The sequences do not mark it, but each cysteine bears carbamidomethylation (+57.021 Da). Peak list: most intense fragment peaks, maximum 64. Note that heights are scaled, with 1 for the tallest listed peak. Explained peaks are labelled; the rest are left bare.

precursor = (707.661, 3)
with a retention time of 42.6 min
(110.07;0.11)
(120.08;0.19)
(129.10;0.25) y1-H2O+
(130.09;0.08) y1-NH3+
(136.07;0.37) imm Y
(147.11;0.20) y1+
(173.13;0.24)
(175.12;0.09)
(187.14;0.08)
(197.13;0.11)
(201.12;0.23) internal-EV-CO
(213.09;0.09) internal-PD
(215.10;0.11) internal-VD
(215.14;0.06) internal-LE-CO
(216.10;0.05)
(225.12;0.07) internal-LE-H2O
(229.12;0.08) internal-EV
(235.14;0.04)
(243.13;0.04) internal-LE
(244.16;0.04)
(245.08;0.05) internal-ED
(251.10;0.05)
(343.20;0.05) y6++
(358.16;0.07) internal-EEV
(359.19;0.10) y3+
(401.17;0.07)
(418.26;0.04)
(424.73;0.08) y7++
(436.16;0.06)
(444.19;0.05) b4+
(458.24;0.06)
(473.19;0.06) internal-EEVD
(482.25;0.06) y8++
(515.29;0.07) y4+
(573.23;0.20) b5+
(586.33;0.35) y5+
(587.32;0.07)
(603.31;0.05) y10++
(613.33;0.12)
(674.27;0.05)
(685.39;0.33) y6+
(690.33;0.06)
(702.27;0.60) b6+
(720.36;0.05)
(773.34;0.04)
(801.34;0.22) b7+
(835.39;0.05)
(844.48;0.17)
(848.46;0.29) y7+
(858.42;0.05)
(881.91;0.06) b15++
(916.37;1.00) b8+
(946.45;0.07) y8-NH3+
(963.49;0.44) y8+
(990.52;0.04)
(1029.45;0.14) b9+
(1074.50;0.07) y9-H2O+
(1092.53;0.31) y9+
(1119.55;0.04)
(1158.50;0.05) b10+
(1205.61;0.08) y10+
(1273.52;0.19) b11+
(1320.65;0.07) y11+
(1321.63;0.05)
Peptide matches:
#1 M[Oxidation]NLS[Dehydrated]EEVDLEDYVARPDK - 35%
#2 M[Oxidation]NLSE[Dehydrated]EVDLEDYVARPDK - 25%
#3 M[Oxidation]NLSEE[Dehydrated]VDLEDYVARPDK - 25%
The fragments leave the site open.
Taxon: Homo sapiens
Measured neutral mass: 2119.961 Da

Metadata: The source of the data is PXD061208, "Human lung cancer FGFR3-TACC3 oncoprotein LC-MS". In terms of species, the sample is from Homo sapiens. Sample conditions: strain: A549; material: cell lysate immunoprecipitate; genotype: FGFR3 overexpression; extract: anti-FLAG immunoprecipitation. The proteins had been digested by trypsin. MS2 spectra: HCD, acquired on Orbitrap Exploris 480.